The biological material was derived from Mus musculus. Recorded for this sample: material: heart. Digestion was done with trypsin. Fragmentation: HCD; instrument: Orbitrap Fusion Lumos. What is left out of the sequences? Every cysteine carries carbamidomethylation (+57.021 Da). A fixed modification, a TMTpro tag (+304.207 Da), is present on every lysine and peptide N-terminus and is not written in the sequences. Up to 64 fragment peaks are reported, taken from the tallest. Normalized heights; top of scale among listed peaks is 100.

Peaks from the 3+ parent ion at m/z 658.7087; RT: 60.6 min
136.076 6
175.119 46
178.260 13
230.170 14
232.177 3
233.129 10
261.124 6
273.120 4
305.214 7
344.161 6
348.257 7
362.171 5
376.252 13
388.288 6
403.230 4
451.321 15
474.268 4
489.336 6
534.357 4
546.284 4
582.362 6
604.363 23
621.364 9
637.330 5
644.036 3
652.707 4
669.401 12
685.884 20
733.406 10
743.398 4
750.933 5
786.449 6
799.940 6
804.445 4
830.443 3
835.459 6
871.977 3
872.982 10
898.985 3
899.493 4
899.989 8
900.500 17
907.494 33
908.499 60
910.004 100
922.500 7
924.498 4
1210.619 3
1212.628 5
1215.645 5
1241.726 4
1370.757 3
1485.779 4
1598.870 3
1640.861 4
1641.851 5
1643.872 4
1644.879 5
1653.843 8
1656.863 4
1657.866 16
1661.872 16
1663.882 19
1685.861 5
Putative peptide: ALDEATKYALDR, probability 99%
Calculated monoisotopic mass: 1973.1079 Da; Precursor mass error: -1.8 ppm; Cleavages seen: 9 of 11; Neutral mass: 1973.104 Da
Fragment assignments:
136.076 6 Imm-Y
175.119 46 y1+
178.260 13 ?
230.170 14 ?
232.177 3 ?
233.129 10 ?
261.124 6 ?
273.120 4 y2-NH3+
305.214 7 tag ion
344.161 6 ?
348.257 7 a1+
362.171 5 ?
376.252 13 b1+
388.288 6 ?
403.230 4 y3+
451.321 15 ?
474.268 4 y4+
489.336 6 b2+
534.357 4 ?
546.284 4 ?
582.362 6 ?
604.363 23 b3+
621.364 9 y8++
637.330 5 y5+
644.036 3 ?
652.707 4 precursor-H2O+++
669.401 12 b7++
685.884 20 y9++
733.406 10 b4+
743.398 4 y10++
750.933 5 b8++
786.449 6 b9++
799.940 6 y11++
804.445 4 b5+
830.443 3 ?
835.459 6 ?
871.977 3 ?
872.982 10 ?
898.985 3 ?
899.493 4 ?
899.989 8 ?
900.500 17 b11++
907.494 33 ?
908.499 60 ?
910.004 100 ?
922.500 7 ?
924.498 4 ?
1210.619 3 ?
1212.628 5 ?
1215.645 5 ?
1241.726 4 y8+
1370.757 3 y9+
1485.779 4 y10+
1598.870 3 y11+
1640.861 4 ?
1641.851 5 ?
1643.872 4 ?
1644.879 5 ?
1653.843 8 ?
1656.863 4 ?
1657.866 16 ?
1661.872 16 ?
1663.882 19 ?
1685.861 5 ?